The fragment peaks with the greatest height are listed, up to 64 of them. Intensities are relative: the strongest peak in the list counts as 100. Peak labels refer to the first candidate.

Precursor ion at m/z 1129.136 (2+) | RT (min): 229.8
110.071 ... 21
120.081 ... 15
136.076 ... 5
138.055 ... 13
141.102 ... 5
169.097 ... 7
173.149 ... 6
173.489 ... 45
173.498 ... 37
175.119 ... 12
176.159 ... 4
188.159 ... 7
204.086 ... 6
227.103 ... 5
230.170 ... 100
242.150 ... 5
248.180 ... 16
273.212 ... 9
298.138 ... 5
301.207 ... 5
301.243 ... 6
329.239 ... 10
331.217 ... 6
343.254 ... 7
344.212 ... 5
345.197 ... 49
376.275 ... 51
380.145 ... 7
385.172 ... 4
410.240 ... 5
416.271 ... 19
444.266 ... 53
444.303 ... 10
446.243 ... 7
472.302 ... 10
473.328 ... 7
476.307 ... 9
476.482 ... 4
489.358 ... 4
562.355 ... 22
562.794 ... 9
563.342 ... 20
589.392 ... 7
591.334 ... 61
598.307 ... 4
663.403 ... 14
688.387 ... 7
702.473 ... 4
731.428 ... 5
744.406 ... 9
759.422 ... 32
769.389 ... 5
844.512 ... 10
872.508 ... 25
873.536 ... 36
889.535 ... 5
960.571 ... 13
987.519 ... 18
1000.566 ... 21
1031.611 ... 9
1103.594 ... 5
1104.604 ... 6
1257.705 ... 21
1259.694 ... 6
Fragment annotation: y1+ 376.275, y2+ 562.355, y3+ 663.403, y5+ 873.536, y6+ 960.571, y7+ 1031.611, y9+ 1257.705, b1+ 345.197, b2+ 444.266, b3+ 591.334, b4+ 688.387, b5+ 759.422, b6+ 872.508, b7+ 1000.566, a2+ 416.271, a3+ 563.342, a5+ 731.428, a6+ 844.512, int. PA-CO 141.102, int. PA 169.097, int. PE 227.103, int. LQ 242.150, int. PEA 298.138, int. PEAS 385.172, int. PALQ 410.240, Imm-F 120.081, whole tag 230.170
Top hit: (+229.16)-DVFPALQPEASPLTWK(+229.16), confident, 99%
Modifications: a TMT 6/10/11-plex tag on the N-terminus and a TMT 6/10/11-plex tag on K16
Elemental formula: C101[13C]8H167N21[15N]2O28
Matched intensity: 63%
Backbone bonds with an ion: 13 of 15
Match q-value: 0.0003

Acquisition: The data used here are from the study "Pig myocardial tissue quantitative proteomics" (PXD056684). organism=Sus scrofa domesticus. Recorded for this sample: strain: Large White; material: myocardial tissue. The digesting enzyme was trypsin. Recorded with HCD fragmentation (instrument: Orbitrap Fusion).